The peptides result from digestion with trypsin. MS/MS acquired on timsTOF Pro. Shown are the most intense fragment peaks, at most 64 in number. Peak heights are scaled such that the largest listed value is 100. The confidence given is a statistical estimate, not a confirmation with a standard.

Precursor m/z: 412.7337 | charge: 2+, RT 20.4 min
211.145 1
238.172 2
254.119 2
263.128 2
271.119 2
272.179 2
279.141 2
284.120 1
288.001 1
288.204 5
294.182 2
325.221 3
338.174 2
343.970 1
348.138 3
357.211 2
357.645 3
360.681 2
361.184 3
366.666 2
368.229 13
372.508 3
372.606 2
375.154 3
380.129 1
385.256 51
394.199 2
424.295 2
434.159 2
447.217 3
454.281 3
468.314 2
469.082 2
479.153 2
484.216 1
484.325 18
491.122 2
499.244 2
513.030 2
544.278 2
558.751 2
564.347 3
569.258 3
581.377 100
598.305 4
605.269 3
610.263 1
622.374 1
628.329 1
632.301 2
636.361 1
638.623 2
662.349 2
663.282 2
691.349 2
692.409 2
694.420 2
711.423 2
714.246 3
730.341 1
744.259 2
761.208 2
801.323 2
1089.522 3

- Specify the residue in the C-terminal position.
  Residue: arginine (R).

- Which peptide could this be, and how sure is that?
  GGEPVPLR - very strong, 99%

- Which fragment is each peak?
  211.145 int PL | 288.204 y2 | 294.182 int PVP | 368.229 y3-NH3 | 385.256 y3 | 484.325 y4 | 564.347 y5-NH3 | 581.377 y5 | 692.409 y6-H2O

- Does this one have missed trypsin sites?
  Missed cleavages: none.

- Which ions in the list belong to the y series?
  y2, y3, y4 and y5.

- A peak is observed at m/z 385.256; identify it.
  The peak at m/z 385.256 belongs to y3, i.e. the last 3 residues (PLR), charge 1+.

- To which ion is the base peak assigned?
  The peak at m/z 581.377 is the ion y5, which here means the last 5 residues (PVPLR), charge 1+.